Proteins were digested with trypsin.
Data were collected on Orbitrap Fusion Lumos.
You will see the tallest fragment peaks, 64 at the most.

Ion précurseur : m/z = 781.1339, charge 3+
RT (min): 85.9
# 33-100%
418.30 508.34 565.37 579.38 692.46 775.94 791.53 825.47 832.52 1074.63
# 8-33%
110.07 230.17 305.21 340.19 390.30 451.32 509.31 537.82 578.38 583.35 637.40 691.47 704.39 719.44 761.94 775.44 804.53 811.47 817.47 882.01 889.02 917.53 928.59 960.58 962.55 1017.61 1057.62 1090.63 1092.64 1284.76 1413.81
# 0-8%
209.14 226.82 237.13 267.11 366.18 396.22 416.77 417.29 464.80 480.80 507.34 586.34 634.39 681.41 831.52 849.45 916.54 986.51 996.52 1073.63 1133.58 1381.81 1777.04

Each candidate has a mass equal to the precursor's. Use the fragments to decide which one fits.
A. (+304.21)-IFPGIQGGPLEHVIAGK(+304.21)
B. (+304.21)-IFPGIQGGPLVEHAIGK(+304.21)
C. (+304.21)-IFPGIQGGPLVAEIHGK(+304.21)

A
b and y ions matched: 25 for A, 19 for B and 17 for C.

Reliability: 99%
Peak identities: 110.07 immonium H; 209.14 HV-CO internal; 237.13 HV internal; 267.11 EH internal; 305.21 cleaved tag; 340.19 PLE internal; 366.18 EHV internal; 390.30 a1; 396.22 PGIQ internal; 418.30 b1; 451.32 y1; 464.80 y6(2+); 508.34 y2; 565.37 b2; 579.38 y3; 634.39 y9(2+); 692.46 y4; 719.44 b4; 775.94 b12(2+); 791.53 y5; 804.53 a5; 825.47 b13(2+); 832.52 b5; 882.01 b14(2+); 889.02 y15(2+); 917.53 b15(2+); 928.59 y6; 960.58 b6; 962.55 y16(2+); 1017.61 b7; 1074.63 b8; 1284.76 b10; 1381.81 y11; 1413.81 b11; 1777.04 y15